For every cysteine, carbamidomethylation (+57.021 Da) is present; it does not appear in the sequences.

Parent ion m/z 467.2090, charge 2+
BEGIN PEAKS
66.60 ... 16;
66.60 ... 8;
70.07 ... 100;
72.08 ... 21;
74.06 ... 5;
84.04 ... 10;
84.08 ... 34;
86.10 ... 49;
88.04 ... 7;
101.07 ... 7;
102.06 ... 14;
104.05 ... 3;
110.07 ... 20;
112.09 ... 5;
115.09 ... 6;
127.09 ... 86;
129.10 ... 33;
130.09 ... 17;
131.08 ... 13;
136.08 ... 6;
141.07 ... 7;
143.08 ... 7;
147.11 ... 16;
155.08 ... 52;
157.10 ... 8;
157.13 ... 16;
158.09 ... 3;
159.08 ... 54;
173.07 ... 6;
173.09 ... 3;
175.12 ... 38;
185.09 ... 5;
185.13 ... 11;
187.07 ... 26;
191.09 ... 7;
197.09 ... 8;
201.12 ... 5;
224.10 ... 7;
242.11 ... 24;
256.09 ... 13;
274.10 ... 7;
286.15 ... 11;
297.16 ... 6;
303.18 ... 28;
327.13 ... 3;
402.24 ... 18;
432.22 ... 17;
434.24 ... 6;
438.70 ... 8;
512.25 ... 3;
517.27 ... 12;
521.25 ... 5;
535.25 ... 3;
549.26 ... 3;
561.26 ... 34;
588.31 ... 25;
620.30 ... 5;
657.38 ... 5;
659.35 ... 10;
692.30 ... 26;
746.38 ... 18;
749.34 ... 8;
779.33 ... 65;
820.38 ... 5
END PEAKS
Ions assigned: Imm-P 70.07, Imm-E-H2O 84.04, Imm-Q 101.07, Imm-E 102.06, Imm-M 104.05, Imm-R-NH3 112.09, a2 127.09, b2 155.08, int(PS-CO) 157.10, y1-NH3 158.09, y1 175.12, int(PS) 185.09, b3-H2O 224.10, b3 242.11, y2-NH3 286.15, y2 303.18, y3 432.22, y7²⁺ 438.70, y4 561.26, y5 692.30, y6 779.33
Proposed sequence: GPSMEEQR, 99%
Elemental formula: C36H60N12O15S; Monoisotopic mass: 932.4022 Da; Error: +1.4 ppm; Intensity explained: 50%; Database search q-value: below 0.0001; Observed mass: 932.403 Da; Order not fixed by the main ion series: none

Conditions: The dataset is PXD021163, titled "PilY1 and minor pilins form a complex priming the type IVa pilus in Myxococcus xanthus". Sample organism: Myxococcus xanthus DK 1622. Recorded for this sample: strain: DK1622 derivative. Proteolytic enzyme: trypsin. Instrument used: Q Exactive.